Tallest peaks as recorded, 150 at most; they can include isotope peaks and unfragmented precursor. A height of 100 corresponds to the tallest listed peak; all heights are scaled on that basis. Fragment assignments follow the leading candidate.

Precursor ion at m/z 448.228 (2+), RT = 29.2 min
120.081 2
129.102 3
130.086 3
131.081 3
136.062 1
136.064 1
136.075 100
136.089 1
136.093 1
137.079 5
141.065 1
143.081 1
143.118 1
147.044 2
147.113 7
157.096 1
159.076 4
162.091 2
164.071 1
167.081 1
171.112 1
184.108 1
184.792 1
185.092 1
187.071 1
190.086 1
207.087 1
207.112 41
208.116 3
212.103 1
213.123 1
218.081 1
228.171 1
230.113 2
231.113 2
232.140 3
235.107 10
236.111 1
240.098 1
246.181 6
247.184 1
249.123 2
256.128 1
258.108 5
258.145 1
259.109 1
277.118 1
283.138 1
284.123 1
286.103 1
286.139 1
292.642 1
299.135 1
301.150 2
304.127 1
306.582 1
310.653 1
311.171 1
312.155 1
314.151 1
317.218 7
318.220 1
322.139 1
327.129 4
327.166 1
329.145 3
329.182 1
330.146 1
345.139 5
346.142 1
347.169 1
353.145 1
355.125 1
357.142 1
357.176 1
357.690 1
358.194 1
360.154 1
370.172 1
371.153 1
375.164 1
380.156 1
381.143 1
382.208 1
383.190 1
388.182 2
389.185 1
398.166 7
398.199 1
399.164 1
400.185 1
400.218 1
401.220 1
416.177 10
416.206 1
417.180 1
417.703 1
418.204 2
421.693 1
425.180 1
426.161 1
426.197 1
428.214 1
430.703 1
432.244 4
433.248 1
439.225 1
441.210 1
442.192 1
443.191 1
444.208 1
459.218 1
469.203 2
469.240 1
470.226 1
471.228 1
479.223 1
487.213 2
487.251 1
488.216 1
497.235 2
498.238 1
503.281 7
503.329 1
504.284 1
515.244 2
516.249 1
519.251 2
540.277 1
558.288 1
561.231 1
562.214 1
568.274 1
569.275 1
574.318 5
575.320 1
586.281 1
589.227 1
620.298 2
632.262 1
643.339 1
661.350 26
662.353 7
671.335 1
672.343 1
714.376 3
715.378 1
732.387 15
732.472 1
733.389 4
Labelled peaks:
- 136.08: Imm-Y
- 207.11: a2
- 661.35: y7
- 732.39: y8
- 235.11: b2
- 662.35: y7 13C
- 503.28: y5
- 147.11: y1
- 317.22: y3
- 246.18: y2
- 137.08: Imm-Y 13C
- 258.11: internal AAD
- 574.32: y6
- 345.14: internal SAAD
- 733.39: y8 13C
- 432.24: y4
- 159.08: internal AS
- 130.09: y1-NH3
- 329.15: internal AADA
- 714.38: y8-H2O
- 129.10: y1-H2O
- 208.12: a2 13C
- 131.08: internal AS-CO
- 230.11: internal ASA
- 301.15: internal ASAA
- 187.07: internal AD
- 212.10: internal ASA-H2O
- 357.18: internal ADAV
- 322.14: b3
- 643.34: y7-H2O
- 304.13: b3-H2O
- 236.11: b2 13C
- 504.28: y5 13C
- 575.32: y6 13C
- 318.22: y3 13C
- 715.38: y8-H2O 13C
- 286.14: internal DAV
- 171.11: internal AV
- 346.14: internal SAAD 13C
- 228.17: y2-H2O
- 247.18: y2 13C
- 259.11: internal AAD 13C
- 433.25: y4 13C
- 141.07: internal AS-H2O
- 330.15: internal AADA 13C
- 357.69: y8-H2O^2
- 143.08: internal AA
- 143.12: internal AV-CO
- 439.23: parent-H2O^2
- 375.16: b4-H2O
- 561.23: b6-H2O
- 358.19: y8-H2O^2 13C
- 632.26: b7-H2O
Peptide candidates:
* YASAADAVK [secure]
Calculated monoisotopic mass: 894.4447 Da | Matched intensity: 77% | Bond coverage: 8 of 8 | Precursor neutral mass: 894.441 Da

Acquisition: The sample analysed here came from Marchantia polymorpha. Digestion: trypsin. Tandem mass spectra were obtained on Orbitrap Exploris 480 by means of HCD fragmentation.